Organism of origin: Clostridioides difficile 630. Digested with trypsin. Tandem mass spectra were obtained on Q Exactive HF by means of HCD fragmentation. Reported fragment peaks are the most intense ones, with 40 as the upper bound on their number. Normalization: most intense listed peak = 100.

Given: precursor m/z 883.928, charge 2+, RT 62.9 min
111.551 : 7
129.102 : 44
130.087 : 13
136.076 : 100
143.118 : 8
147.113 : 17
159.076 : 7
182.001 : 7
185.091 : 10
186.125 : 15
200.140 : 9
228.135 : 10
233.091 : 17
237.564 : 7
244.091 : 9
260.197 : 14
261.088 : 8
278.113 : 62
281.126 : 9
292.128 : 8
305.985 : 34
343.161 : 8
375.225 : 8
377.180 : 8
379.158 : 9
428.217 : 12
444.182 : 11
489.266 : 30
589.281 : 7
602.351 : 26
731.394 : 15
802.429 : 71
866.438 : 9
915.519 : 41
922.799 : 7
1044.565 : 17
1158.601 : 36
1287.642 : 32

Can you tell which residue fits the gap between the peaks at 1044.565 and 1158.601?
Difference 114.036, in line with asparagine (N) (residue mass 114.043).

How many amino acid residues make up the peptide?
Number of residues: 15.

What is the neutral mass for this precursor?
By the relation M = (m/z − 1.00728) × 2, M is 1765.841 Da.

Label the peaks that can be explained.
129.10 [y1-H2O] | 130.09 [y1-NH3] | 136.08 [imm. Y] | 147.11 [y1] | 200.14 [LN-CO internal] | 228.14 [LN internal] | 244.09 [EN internal] | 260.20 [y2] | 261.09 [b2-NH3] | 278.11 [b2] | 343.16 [LND internal] | 375.23 [y3] | 379.16 [b3] | 428.22 [NEIA internal] | 489.27 [y4] | 602.35 [y5] | 731.39 [y6] | 802.43 [y7] | 915.52 [y8] | 1044.57 [y9] | 1158.60 [y10] | 1287.64 [y11]

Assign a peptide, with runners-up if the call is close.
- YNTTENEIAELNDIK | 0.99

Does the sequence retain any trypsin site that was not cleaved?
Missed sites: 0.

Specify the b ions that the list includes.
b2 and b3.

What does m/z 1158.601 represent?
The m/z 1158.601 peak is y10, meaning the last 10 residues (NEIAELNDIK), charge 1+.